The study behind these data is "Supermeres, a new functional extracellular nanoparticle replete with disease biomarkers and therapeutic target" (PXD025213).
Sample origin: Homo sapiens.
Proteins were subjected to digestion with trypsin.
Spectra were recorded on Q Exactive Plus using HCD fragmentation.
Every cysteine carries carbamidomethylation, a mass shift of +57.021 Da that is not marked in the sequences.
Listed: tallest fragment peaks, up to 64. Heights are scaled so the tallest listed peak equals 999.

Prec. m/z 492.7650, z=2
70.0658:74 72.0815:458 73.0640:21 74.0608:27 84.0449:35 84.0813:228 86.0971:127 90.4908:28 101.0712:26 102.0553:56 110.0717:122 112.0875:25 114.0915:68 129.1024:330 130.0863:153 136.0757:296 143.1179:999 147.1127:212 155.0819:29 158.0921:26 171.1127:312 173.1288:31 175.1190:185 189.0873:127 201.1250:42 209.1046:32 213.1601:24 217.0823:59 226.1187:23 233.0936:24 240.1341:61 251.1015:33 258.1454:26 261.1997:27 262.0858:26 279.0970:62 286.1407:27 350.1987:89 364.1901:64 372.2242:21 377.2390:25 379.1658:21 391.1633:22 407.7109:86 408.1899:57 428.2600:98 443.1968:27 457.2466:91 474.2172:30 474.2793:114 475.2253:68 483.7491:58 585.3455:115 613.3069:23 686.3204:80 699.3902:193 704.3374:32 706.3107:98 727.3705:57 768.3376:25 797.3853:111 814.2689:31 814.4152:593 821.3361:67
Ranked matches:
1. AVDNGRPQK - 0.99
Modifications: none
Share of listed intensity explained: 63%
Stretches of unproven order: G5-R6, P7-Q8
Ion assignments:
m/z 143.1179: a2
m/z 814.4152: y7
m/z 72.0815: imm. V
m/z 129.1024: y1-H2O
m/z 171.1127: b2
m/z 84.0813: imm. K-NH3
m/z 147.1127: y1
m/z 699.3902: y6
m/z 130.0863: y1-NH3
m/z 585.3455: y5
m/z 797.3853: y7-NH3
m/z 457.2466: y8^2
m/z 350.1987: y6^2
m/z 407.7109: y7^2
m/z 70.0658: imm. P
m/z 84.0449: imm. Q-NH3
m/z 443.1968: internal-DNGR
m/z 286.1407: b3
m/z 101.0712: imm. Q
m/z 258.1454: a3
m/z 112.0875: imm. R-NH3
m/z 226.1187: internal-PQ
m/z 613.3069: b6
m/z 372.2242: y3